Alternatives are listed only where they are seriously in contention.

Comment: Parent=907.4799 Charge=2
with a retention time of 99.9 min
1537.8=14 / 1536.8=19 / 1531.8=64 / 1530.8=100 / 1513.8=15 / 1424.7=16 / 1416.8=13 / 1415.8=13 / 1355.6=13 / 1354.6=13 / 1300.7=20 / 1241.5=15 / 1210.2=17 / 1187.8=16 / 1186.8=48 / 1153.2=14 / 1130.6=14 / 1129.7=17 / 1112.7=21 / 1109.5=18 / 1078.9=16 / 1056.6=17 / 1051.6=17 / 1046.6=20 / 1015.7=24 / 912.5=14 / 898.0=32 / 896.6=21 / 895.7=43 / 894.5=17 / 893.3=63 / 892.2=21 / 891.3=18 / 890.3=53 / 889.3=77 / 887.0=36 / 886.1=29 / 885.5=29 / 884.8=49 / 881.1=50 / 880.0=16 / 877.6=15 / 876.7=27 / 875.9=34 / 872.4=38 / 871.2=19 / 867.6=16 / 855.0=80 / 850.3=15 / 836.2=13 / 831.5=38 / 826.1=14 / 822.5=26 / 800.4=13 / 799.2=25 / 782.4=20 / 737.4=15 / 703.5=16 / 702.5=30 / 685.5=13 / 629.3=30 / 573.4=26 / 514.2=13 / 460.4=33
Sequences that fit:
1) (cam)-LLDDNGNIAEELSILK	moderate, 70%
Ion assignments: 460.4 = y4, 573.4 = y5, 702.5 = y6, 831.5 = y7, 1015.7 = y9, 1129.7 = y10, 1186.8 = y11, 1300.7 = y12, 1415.8 = y13, 1530.8 = y14, 822.5 = y15++, 514.2 = b4, 912.5 = b8, 1241.5 = b11, 1354.6 = b12, 885.5 = y8-NH3, 1513.8 = y14-NH3, 782.4 = b7-NH3, 894.5 = b8-H2O, 1424.7 = b13-NH3, 1536.8 = b14-H2O, 685.5 = y6-NH3 or b6, 1112.7 = y10-NH3 or b10, 703.5 = y6 13C, 1130.6 = y10 13C, 1187.8 = y11 13C, 1355.6 = b12 13C, 1416.8 = y13 13C, 1531.8 = y14 13C, 1537.8 = b14-H2O 13C

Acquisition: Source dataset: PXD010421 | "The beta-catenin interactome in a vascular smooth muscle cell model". The origin of the sample is Rattus norvegicus. Sample conditions: strain: A10 (ATCC CRL-1476); material: aortic vascular smooth muscle cells; medium: high glucose DMEM with 10% fetal bovine serum; treatment: anti-beta-catenin antibody pull-down; extract: immunoprecipitate eluate. Digestion enzyme: trypsin. Spectra were recorded on LTQ Orbitrap Elite using CID fragmentation. Fragment masses are of low resolution, good to about 0.5 m/z.